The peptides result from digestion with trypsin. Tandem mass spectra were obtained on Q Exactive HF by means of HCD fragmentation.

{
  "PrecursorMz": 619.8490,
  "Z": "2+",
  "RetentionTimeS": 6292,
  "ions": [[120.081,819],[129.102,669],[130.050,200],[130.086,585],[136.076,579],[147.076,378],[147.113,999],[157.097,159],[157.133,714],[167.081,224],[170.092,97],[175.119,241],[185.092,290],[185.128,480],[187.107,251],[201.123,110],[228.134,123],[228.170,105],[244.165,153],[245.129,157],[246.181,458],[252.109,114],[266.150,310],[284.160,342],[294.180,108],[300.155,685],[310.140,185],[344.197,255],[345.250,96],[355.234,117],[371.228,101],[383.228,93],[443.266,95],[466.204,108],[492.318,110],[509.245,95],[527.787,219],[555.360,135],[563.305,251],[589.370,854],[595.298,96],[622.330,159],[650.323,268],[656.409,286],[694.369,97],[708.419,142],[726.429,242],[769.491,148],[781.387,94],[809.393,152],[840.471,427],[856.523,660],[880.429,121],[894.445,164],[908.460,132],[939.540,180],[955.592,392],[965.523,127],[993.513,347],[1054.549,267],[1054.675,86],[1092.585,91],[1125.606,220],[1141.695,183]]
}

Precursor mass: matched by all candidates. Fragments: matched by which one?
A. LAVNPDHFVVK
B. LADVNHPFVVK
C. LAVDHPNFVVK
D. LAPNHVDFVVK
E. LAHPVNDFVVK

Final answer: B, LADVNHPFVVK. b and y ions matched to peaks: 12 for A, 17 for B, 13 for C, 12 for D and 12 for E.

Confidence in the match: 99%
Interpreted peaks:
147.113: y1
246.181: y2
345.250: y3
492.318: y4
589.370: y5
726.429: y6
840.471: y7
939.540: y8
527.787: y9^2
1125.606: y10
563.305: y10^2
185.128: b2
300.155: b3
650.323: b6
894.445: b8
993.513: b9
1092.585: b10
129.102: y1-H2O
130.086: y1-NH3
228.170: y2-H2O
157.133: a2
622.330: a6
965.523: a9
245.129: internal PF
252.109: internal NH
344.197: internal PFV
443.266: internal PFVV
466.204: internal DVNH
120.081: imm(F)